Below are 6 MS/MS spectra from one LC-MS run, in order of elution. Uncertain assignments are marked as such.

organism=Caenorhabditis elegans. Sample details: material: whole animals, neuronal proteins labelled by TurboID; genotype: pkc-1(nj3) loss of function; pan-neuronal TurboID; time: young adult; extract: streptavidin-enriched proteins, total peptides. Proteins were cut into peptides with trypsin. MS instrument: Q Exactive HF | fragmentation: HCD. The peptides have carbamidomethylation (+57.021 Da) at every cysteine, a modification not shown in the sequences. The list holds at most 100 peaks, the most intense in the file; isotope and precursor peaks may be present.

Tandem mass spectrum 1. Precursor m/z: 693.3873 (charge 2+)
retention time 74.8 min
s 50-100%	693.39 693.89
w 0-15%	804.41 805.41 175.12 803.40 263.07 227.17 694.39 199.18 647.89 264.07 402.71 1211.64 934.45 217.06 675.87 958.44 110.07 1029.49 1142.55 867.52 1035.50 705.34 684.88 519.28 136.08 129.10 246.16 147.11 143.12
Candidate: ILIANRGEIACR
P(correct): 90%
Organism: Caenorhabditis elegans
Residues the ladder does not order: I3-R6, G7-E8, I9-C11
Assignments: 175.12 y1 | 199.18 a2 | 227.17 b2 | 519.28 y4 | 684.88 p-NH3 2+ | 693.39 p 2+ | 693.89 p 2+ M+1 | 694.39 p 2+ M+2 | 705.34 y6 | 867.52 b8 | 958.44 y8-NH3 | 1029.49 y9-NH3 | 1211.64 b11

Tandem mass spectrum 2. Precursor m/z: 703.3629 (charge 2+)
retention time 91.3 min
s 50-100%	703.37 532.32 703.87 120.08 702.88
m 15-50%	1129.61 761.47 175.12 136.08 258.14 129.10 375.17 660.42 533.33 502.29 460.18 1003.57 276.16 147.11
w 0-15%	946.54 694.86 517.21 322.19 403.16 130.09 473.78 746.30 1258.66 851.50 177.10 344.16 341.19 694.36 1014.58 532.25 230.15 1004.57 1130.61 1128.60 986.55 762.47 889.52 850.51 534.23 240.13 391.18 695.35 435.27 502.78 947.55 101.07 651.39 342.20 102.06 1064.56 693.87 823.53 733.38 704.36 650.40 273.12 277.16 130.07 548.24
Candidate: (pyro)-QSGFGGQTKPIFR
P(correct): 99%
Organism: Caenorhabditis elegans
Residues the ladder does not order: Q1-F4
Assignments: 101.07 Q immonium | 120.08 F immonium | 175.12 y1 | 230.15 TK internal | 322.19 y2 | 344.16 GGQT internal | 375.17 a4 | 403.16 b4 | 435.27 y3 | 460.18 b5 | 473.78 y8 2+ | 502.29 y9 2+ | 517.21 b6 | 532.32 y4 | 533.33 y4 M+1 | 660.42 y5 | 694.36 p-H2O 2+ | 694.86 p-NH3 2+ | 703.37 p 2+ | 703.87 p 2+ M+1 | 746.30 b8 | 761.47 y6 | 762.47 y6 M+1 | 889.52 y7 | 946.54 y8 | 947.55 y8 M+1 | 986.55 y9-NH3 | 1003.57 y9 | 1004.57 y9 M+1

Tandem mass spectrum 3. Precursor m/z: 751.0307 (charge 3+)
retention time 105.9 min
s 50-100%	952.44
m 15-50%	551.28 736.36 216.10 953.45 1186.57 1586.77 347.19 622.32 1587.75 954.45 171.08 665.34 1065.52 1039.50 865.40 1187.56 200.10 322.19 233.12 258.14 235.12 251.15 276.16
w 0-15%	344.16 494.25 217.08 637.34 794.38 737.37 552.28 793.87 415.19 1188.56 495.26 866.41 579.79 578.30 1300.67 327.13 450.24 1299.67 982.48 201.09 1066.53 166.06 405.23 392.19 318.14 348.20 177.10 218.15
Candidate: SGAQAIHPGYGFLSENAGFAEK
P(correct): 99%
Organism: Caenorhabditis elegans
Residues the ladder does not order: S1-A3, I6-H7, P8-Y10, G18-F19, E21-K22
Assignments: 200.10 AQ internal | 201.09 AE internal | 216.10 b3 | 217.08 SE internal | 235.12 HP internal | 251.15 IH internal | 258.14 y2-H2O | 276.16 y2 | 318.14 PGY internal | 322.19 AIH internal | 327.13 b4-NH3 | 344.16 b4 | 347.19 y3 | 348.20 y3 M+1 | 405.23 IHPG internal | 415.19 b5 | 450.24 QAIH internal | 551.28 y5 | 552.28 y5 M+1 | 622.32 y6 | 637.34 a7 | 665.34 b7 | 736.36 y7 | 737.37 y7 M+1 | 793.87 y15 2+ | 794.38 y15 2+ M+1 | 865.40 y8 | 866.41 y8 M+1 | 952.44 y9 | 982.48 b10 | 1039.50 b11 | 1065.52 y10 | 1186.57 b12 | 1187.56 b12 M+1 | 1586.77 y15

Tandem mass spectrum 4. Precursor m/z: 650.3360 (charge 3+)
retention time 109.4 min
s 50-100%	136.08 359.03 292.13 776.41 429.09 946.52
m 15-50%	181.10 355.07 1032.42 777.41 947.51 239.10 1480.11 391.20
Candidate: YQVIGDNNVAVPTHFFK
P(correct): 90%
Organism: Caenorhabditis elegans
Residues the ladder does not order: Y1-Q2, I4-V9, A10-V11, P12-K17
Assignments: 136.08 Y immonium | 292.13 b2 | 391.20 b3 | 776.41 y6 | 777.41 y6 M+1 | 946.52 y8

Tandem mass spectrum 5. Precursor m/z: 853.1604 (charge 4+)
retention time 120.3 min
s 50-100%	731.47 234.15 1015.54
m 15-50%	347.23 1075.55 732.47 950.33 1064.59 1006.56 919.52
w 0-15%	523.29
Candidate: KEAEGCDCLQGFQLTHSLGGGTGSGMGTLLISK
P(correct): 60%
Not ruled out: something unlisted [40%]
Assignments: 234.15 y2 | 347.23 y3 | 523.29 y11-H2O 2+ | 731.47 y7 | 732.47 y7 M+1 | 919.52 y9 | 950.33 b8 | 1006.56 y10

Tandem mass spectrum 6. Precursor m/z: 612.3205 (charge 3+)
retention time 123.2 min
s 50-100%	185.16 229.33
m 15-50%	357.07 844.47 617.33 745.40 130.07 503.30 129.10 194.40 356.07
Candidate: IVGDLAQFM(ox)VQNNLTR
P(correct): 90%
Organism: Caenorhabditis elegans
Residues the ladder does not order: I1-F8, M9-V10, N13-R16
Assignments: 185.16 a2 | 503.30 y4 | 617.33 y5 | 745.40 y6 | 844.47 b8